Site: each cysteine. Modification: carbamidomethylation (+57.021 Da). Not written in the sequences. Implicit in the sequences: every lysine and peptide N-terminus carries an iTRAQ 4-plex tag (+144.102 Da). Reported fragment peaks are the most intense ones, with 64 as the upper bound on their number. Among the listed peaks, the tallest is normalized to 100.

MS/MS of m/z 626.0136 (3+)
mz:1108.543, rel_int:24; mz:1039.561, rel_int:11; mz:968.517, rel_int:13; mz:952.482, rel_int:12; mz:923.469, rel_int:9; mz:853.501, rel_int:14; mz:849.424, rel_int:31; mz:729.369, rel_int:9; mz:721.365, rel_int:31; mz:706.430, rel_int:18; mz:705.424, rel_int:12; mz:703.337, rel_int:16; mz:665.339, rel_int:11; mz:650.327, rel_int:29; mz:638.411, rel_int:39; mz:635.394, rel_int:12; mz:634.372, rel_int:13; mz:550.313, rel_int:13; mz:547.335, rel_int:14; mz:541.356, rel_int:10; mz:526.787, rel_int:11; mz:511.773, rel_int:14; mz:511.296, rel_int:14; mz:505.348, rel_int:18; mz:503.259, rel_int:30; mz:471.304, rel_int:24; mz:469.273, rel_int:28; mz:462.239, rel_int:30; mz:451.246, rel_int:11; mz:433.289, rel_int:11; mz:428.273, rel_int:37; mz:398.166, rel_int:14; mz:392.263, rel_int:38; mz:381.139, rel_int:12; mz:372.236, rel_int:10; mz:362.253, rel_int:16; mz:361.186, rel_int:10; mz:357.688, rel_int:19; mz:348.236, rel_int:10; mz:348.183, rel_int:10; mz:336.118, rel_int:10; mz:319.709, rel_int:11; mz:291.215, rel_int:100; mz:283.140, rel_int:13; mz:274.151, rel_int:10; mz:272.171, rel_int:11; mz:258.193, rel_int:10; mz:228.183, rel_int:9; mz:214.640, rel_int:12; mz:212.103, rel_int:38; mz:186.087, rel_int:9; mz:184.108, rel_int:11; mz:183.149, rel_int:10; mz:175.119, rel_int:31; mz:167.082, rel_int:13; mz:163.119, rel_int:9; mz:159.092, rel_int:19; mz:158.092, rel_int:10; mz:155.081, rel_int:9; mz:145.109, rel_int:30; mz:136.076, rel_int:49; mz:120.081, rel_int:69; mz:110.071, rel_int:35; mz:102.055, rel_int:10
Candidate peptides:
1. ETQFAQIFEPLHK, very high
Precursor error: +3.0 ppm; Intensity explained: 39%; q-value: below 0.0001; From protein: Sister chromatid cohesion protein PDS5 homolog B (Pds5b, Q4VA53)
Marked peaks:
mz,ion
102.055,imm. E
110.071,imm. H
120.081,imm. F
145.109,tag ion
214.640,y_2^2
274.151,b_1
291.215,y_1
319.709,y_4^2
428.273,y_2
503.259,b_3
541.356,y_3
638.411,y_4
650.327,b_4
721.365,b_5
849.424,b_6

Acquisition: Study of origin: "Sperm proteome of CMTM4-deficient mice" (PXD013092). Sample origin: Mus musculus. The sample: material: sperm; itraq mix: Cmtm4 knockout and wild type. For digestion, trypsin was used. MS/MS acquired on Q Exactive.